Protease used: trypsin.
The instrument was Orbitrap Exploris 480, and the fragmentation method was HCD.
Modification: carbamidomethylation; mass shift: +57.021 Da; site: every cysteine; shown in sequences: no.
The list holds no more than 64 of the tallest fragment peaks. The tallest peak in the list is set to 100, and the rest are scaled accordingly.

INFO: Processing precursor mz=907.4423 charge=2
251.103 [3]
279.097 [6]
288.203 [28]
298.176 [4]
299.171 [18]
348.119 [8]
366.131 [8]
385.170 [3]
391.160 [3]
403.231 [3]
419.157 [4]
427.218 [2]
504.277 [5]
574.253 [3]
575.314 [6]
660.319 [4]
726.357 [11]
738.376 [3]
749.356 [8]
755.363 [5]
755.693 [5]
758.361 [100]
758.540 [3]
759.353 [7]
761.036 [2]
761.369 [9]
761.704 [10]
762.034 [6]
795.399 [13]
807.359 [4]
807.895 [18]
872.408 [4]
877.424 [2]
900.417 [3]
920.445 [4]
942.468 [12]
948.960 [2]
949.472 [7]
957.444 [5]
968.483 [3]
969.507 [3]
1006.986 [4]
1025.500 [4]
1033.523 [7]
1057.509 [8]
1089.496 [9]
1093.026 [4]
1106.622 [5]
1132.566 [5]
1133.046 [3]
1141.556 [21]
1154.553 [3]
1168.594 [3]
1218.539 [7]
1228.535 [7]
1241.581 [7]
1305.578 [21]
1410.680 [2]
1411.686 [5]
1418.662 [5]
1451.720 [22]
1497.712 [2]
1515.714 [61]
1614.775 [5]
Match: AQVPLSEM[Oxidation]FGYATDLR, probability 99%
PTMs: oxidation on M8 | Formula: C80H124N20O26S | Calculated mass: 1812.8716 Da | Bonds covered: 13 of 15 | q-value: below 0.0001 | Observed mass: 1812.870 Da
Interpreted peaks:
y2: 288.203
y3: 403.231
y4: 504.277
y5: 575.314
y6: 738.376
y7: 795.399
y8: 942.468
y9: 1089.496
y10: 1218.539
y11: 1305.578
y12: 1418.662
y13: 1515.714
y13++: 758.361
y14: 1614.775
y14++: 807.895
b3: 299.171
y9-CH4SO: 1025.500
y10-CH4SO: 1154.553
y11-CH4SO: 1241.581
y13-CH4SO: 1451.720
y13-H2O: 1497.712
y13-CH4SO++: 726.357
y13-H2O++: 749.356
PLS internal: 298.176
PLSE internal: 427.218
PLSEM[Oxidation] internal: 574.253
Further peaks fit a co-eluting peptide: YGGEEFVIIM[Oxidation]PETDAK, charge 2, m/z 907.93; its peaks: y6 660.319, y7 807.359, y8 920.445, y9 1033.523